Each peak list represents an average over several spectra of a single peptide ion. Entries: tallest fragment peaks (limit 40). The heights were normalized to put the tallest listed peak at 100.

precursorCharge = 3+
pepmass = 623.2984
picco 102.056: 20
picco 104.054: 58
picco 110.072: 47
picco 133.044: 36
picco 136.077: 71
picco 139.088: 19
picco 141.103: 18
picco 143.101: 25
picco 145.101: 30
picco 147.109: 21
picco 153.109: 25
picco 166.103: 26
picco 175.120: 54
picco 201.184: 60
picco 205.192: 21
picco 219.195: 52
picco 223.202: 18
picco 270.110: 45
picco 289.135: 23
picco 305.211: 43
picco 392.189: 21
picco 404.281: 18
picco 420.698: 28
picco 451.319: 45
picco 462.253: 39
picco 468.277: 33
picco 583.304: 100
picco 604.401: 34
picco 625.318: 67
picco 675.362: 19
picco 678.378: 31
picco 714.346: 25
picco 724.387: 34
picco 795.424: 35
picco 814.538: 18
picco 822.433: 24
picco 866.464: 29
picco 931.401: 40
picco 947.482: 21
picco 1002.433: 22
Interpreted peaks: 104.054 is imm M; 133.044 is imm C(cam); 136.077 is imm Y; 175.120 is y1; 289.135 is y2-NH3; 305.211 is tag ion; 462.253 is y4; 468.277 is b1; 583.304 is b2; 625.318 is y5; 714.346 is b3; 724.387 is y6; 795.424 is y7; 866.464 is y8; 931.401 is b5; 1002.433 is b6
Matches:
1. (itraq8)-YDMC(cam)GAAAVYGVMR 99%
Elemental formula: C73[13C]7H126N21[15N]O23S3; Theoretical neutral mass: 1866.8734 Da; Bonds covered: 10 of 13; From protein: Cytosol aminopeptidase (pepA, P68767); Position in protein: 292-305; Taxon: Escherichia coli

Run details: Material from Escherichia coli was analysed. Fragmented by HCD.